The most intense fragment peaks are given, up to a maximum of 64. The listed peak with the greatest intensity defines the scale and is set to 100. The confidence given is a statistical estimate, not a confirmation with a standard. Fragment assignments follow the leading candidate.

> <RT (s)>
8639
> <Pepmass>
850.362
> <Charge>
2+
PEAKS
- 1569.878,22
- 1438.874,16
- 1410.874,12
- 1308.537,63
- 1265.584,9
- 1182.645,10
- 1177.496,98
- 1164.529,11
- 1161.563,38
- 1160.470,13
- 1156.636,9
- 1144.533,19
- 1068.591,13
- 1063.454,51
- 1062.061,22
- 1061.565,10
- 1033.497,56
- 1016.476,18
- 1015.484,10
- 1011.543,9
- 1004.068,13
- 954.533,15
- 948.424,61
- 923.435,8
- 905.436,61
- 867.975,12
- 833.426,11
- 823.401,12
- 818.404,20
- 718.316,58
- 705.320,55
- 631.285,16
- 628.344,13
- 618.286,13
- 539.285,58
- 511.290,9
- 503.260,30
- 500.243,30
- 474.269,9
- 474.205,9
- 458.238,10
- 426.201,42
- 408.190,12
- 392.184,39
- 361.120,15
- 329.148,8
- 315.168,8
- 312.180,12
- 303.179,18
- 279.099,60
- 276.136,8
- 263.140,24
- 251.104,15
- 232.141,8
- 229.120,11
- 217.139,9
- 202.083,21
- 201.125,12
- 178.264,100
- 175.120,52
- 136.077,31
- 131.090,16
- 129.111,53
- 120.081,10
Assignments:
- 175.120: y1 +R
- 312.180: y2 +H
- 500.243: y4 +GM
- 631.285: y5 +M
- 718.316: y6 +S
- 948.424: y8 +VM
- 1063.454: y9 +D
- 1177.496: y10 +N
- 1308.537: y11 +M
- 279.099: b2 +YD
- 392.184: b3 +I
- 1160.470: y10-NH3
- 251.104: a2
- 329.148: int. NDV
- 361.120: int. MND
- 474.205: int. DIMN
- 136.077: imm(Y)
Top hit: YDIMNDVMSMGMHR - 99%
PTMs: none
Formula: C69H110N20O22S4
Explained intensity: 39%
Cleavages seen: 10 of 13
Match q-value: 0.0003
Taxon: Rhizobium etli
Measured neutral mass: 1698.709 Da
Residues the ladder does not order: Y1-D2, V7-M8, G11-M12

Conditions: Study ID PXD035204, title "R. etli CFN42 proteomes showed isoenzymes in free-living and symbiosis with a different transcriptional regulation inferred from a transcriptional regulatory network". The sample was taken from Rhizobium etli CFN 42. Conditions of this sample: strain: CFN42; material: bacteroids from root nodules; setting: symbiosis with Phaseolus vulgaris; time: 18 days post-inoculation. Digestion was done with trypsin. Fragmentation by HCD; spectra measured on LTQ.